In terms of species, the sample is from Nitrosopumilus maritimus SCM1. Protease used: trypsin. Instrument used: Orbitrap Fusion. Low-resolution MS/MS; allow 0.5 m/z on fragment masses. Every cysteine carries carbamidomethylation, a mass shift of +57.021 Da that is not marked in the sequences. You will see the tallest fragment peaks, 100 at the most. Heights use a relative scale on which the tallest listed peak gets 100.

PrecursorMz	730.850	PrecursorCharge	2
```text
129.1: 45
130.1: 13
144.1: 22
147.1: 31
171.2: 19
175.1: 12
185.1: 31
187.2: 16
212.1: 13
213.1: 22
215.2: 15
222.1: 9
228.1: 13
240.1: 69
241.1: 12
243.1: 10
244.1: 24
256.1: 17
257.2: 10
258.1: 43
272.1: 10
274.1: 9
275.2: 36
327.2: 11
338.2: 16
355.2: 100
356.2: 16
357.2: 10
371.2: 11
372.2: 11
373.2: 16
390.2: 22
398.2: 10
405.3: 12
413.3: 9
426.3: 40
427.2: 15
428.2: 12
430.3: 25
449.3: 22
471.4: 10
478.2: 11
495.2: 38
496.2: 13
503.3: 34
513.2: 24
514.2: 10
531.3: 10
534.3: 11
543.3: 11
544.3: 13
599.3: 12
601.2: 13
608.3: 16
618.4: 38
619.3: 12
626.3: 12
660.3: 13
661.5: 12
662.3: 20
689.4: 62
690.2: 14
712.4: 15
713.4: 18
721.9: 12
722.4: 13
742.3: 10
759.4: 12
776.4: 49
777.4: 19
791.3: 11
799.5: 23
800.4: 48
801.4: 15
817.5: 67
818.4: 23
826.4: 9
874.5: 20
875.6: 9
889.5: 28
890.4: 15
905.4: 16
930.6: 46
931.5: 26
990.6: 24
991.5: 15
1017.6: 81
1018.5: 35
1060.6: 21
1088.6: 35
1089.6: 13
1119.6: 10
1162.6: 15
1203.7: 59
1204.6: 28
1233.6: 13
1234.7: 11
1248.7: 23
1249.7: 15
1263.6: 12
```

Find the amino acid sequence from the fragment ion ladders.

Precursor neutral mass is 1459.685 Da (m/z 730.850, charge state 2+).

The y-ion series, read from the C-terminus, with a start of 19.018 (water plus a proton):
y1 147.1: +128.1 = K/Q
y2 275.2: +128.1 = K/Q
y3 390.2: +115.0 = D
y4 503.3: +113.1 = L/I
y5 618.4: +115.1 = D
y6 689.4: +71.0 = A
y7 817.5: +128.1 = K/Q
y8 930.6: +113.1 = L/I
y9 1017.6: +87.0 = S
y10 1088.6: +71.0 = A
y11 1203.7: +115.1 = D
Final y -> MH+: 257.0 = maybe A + W, or C(+57.02) + P, or E + K/Q, or R + T; order not shown

b ions, from the N-terminus, starting at a proton (1.007):
b2 258.1: +257.1 = maybe A + W, or C(+57.02) + P, or E + K/Q, or R + T; order not shown
b3 373.2: +115.1 = D
b5 531.3: +158.1 = maybe A + S, or G + T; order not shown

Sequence with mass gaps: [257.1 Da]DASL(K/Q)ADLD(K/Q)(K/Q). Read L as L or I.

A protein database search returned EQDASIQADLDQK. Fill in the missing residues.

- EQ: calculated 257.101, observed 257.1
Whole peptide: calculated 1459.679 Da, measured 1459.685.

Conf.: secure
Assignments: {"129.1": "y(1)-H2O", "147.1": "y(1)", "240.1": "b(2)-H2O", "258.1": "b(2)", "275.2": "y(2)", "355.2": "b(3)-H2O", "373.2": "b(3)", "390.2": "y(3)", "426.3": "b(4)-H2O", "503.3": "y(4)", "513.2": "b(5)-H2O", "531.3": "b(5)", "618.4": "y(5)", "619.3": "y(5) M+1", "626.3": "b(6)-H2O", "689.4": "y(6)", "721.9": "prec-H2O++", "799.5": "y(7)-H2O", "800.4": "y(7)-NH3", "801.4": "y(7)-NH3 M+1", "817.5": "y(7)", "818.4": "y(7) M+1", "826.4": "b(8)-NH3", "930.6": "y(8)", "931.5": "y(8) M+1", "1017.6": "y(9)", "1018.5": "y(9) M+1", "1088.6": "y(10)", "1089.6": "y(10) M+1", "1203.7": "y(11)", "1204.6": "y(11) M+1"}